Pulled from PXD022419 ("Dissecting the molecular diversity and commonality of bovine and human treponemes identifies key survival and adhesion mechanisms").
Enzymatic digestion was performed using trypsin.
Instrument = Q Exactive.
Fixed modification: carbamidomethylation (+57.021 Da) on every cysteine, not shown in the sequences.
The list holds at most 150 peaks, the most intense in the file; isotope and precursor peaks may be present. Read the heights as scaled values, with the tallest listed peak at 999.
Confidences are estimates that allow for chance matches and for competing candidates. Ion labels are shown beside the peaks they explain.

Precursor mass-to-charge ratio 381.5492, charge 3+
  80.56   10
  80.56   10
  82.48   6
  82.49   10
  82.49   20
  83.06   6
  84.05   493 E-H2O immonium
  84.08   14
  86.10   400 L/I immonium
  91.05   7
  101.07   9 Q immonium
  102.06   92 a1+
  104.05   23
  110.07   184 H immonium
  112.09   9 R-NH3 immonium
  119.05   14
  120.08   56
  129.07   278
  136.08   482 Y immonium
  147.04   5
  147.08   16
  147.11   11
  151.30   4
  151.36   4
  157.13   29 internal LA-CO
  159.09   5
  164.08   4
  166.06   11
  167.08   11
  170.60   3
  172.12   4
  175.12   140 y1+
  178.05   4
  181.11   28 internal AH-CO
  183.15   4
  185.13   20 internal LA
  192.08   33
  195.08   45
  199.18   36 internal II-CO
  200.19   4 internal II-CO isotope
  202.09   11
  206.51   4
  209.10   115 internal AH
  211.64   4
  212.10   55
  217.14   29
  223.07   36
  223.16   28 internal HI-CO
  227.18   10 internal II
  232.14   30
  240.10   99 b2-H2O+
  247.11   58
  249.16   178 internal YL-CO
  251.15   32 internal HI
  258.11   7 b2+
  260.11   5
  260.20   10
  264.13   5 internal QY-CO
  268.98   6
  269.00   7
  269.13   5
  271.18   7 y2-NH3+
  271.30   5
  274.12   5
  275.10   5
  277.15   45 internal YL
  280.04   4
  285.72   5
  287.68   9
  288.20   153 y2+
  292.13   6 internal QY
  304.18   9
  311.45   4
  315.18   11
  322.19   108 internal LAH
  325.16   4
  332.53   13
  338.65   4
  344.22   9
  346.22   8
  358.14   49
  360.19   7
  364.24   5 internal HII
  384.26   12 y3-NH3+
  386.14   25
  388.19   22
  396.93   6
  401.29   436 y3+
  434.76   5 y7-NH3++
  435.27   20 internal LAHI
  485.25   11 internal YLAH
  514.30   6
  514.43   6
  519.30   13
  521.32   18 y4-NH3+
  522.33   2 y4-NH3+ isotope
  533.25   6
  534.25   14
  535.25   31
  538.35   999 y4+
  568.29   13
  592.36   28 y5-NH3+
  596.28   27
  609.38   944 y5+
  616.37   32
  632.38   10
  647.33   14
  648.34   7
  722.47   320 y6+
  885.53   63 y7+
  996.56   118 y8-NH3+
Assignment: EQYLAHIIR, near certain, 99%
Mass error: +1.2 ppm
Share of listed intensity explained: 82%
Cleavages seen: 7 of 8
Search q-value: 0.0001
Order not shown by the fragments: E1-Q2